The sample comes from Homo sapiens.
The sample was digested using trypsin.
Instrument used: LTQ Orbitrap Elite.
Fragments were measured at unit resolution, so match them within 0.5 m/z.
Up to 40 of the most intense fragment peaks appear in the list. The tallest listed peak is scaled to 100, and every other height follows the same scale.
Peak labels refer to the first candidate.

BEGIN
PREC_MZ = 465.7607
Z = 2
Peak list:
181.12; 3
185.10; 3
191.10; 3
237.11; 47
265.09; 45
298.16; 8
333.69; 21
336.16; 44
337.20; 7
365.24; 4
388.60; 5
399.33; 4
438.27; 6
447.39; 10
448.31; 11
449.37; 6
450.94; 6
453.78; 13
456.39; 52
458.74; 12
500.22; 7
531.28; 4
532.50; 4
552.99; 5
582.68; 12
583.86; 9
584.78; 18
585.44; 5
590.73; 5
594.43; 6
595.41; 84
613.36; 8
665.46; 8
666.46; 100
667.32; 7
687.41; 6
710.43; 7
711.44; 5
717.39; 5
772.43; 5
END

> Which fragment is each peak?
181.12 [y1 +R[+6.0201]]; 399.33 [y3 +AF]; 595.41 [y5 +PV]; 298.16 [y5++]; 666.46 [y6 +A]; 333.69 [y6++]; 265.09 [b2 +TY]; 336.16 [b3 +A]; 585.44 [b6-H2O]; 237.11 [a2]; 456.39 [prec-H2O++]; 667.32 [y6 iso1]

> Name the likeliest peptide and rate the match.
  TYAPVAFR[+6.0201], 95%

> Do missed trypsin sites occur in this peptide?
There are none.

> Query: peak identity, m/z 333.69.
You are looking at y6++ at m/z 333.69, which corresponds to the last 6 residues (APVAFR), charge 2+.

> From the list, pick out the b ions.
b2 and b3.